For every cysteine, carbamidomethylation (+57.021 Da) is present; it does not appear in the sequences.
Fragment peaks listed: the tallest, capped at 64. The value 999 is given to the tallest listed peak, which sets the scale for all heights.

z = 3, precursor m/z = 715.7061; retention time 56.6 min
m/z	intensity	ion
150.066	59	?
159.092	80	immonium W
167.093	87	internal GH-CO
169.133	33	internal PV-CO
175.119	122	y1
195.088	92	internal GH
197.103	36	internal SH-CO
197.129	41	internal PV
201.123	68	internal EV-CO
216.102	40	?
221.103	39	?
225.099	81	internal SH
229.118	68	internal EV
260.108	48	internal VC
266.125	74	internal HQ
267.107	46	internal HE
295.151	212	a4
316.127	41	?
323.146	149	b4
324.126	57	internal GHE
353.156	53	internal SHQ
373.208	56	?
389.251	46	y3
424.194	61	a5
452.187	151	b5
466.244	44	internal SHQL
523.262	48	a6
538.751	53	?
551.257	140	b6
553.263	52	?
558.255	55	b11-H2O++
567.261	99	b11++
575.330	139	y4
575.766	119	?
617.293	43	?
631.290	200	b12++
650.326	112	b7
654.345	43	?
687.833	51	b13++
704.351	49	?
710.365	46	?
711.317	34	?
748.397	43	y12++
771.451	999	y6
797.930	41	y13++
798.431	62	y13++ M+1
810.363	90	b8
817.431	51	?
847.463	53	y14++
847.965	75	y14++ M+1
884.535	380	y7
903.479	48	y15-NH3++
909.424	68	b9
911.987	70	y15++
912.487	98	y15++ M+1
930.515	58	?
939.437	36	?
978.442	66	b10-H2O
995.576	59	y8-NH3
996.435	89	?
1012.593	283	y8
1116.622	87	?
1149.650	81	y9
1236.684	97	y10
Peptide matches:
#1 GAGHEVVCVSHQLPVWTLR (0.99)
Molecular formula: C95H149N29O26S
Monoisotopic mass: 2144.0949 Da
Precursor mass error: +0.7 ppm
Intensity explained: 84%
Backbone bonds with an ion: 13 of 18
Protein match: Uncharacterized protein Rv0525 (Rv0525, O06391)
Residues: 141-159
Observed mass: 2144.096 Da

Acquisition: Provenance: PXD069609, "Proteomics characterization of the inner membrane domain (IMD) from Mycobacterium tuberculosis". The sample was taken from Mycobacterium tuberculosis TBR27. Conditions of this sample: material: inner membrane domain fraction; medium: Middlebrook 7H9 with OADC. Digestion was done with trypsin. MS/MS acquired on Q Exactive.